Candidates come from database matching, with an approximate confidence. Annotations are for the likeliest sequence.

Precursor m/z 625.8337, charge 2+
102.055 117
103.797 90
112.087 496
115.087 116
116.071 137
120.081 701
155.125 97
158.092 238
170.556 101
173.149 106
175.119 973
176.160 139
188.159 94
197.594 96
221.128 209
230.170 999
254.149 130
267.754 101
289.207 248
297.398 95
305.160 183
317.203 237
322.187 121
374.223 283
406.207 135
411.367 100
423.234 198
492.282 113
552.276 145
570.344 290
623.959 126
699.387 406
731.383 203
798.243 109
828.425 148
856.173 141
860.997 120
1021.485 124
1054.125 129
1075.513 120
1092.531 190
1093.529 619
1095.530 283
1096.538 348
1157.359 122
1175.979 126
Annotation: [(175.119, "y1 +R"), (322.187, "y2 +F"), (423.234, "y3 +T"), (552.276, "y4 +E"), (317.203, "b1 +[+229.1629]-S"), (374.223, "b2 +G"), (570.344, "b4 +PV"), (699.387, "b5 +E"), (828.425, "b6 +E"), (158.092, "y1-NH3"), (305.160, "y2-NH3"), (406.207, "y3-NH3"), (289.207, "a1"), (254.149, "GPV internal"), (102.055, "Imm-E"), (112.087, "Imm-R-NH3"), (120.081, "Imm-F"), (230.170, "cleaved tag")]
Top candidate: [+229.1629]-SGPVEETFR
Confidence: confident, 99%
Close rivals: none found
Chemical formula: C52[13C]4H88N13[15N]O18
Calculated mass: 1249.6506 Da
Error: +1.8 ppm
Matched intensity: 58%
Cleavages seen: 7 of 8
Protein: Hydroxysteroid dehydrogenase-like protein 2 (HSDL2, G1TCE9)
Position in protein: 308-316
Species: Oryctolagus cuniculus
Order taken from the database: P3-V4

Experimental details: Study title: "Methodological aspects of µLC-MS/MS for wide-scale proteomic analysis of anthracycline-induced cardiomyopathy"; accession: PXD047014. Derived from Oryctolagus cuniculus. Proteolysis was carried out with trypsin. Recorded with HCD fragmentation (instrument: Q Exactive).